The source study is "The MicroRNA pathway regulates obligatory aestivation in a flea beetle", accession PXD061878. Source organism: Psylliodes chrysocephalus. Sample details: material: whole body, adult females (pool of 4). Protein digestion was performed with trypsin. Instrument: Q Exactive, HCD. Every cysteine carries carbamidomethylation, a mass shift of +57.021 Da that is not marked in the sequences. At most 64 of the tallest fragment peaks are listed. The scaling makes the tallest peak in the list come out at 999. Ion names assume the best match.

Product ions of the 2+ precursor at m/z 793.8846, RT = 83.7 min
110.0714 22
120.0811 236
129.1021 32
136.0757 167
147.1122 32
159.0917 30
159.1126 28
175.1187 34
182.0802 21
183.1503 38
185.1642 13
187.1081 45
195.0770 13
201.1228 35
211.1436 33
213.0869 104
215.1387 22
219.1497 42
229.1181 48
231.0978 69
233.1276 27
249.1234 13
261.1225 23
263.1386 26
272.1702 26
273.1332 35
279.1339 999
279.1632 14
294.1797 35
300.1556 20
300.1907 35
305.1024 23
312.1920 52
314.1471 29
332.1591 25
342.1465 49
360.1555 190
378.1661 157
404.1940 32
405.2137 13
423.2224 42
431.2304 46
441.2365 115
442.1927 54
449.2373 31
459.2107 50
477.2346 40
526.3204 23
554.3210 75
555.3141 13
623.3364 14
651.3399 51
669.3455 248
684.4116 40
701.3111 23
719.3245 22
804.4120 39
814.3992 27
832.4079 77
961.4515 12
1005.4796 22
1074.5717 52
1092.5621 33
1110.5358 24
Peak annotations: 182.08 y1, 279.13 y2, 442.19 y3, 1110.54 y9, 231.10 b2, 378.17 b3, 477.23 b4, 261.12 y2-H2O, 213.09 b2-H2O, 360.16 b3-H2O, 449.24 a4, 183.15 int. PL-CO, 201.12 int. ID-CO, 211.14 int. PL, 215.14 int. LT, 229.12 int. ID, 249.12 int. TF, 294.18 int. PLT-H2O, 312.19 int. PLT, 441.24 int. PLTE, 459.21 int. TEID, 554.32 int. PLTEI, 669.35 int. PLTEID, 120.08 F immonium, 136.08 Y immonium
Candidate: ETFVPLTEIDYPY (high, 99%)
Mass error: -0.3 ppm
Protein's organism: Psylliodes chrysocephalus
Precursor neutral mass: 1585.755 Da
Termini: one end was not made by the enzyme
Order not fixed by the main ion series: E1-T2, P5-D10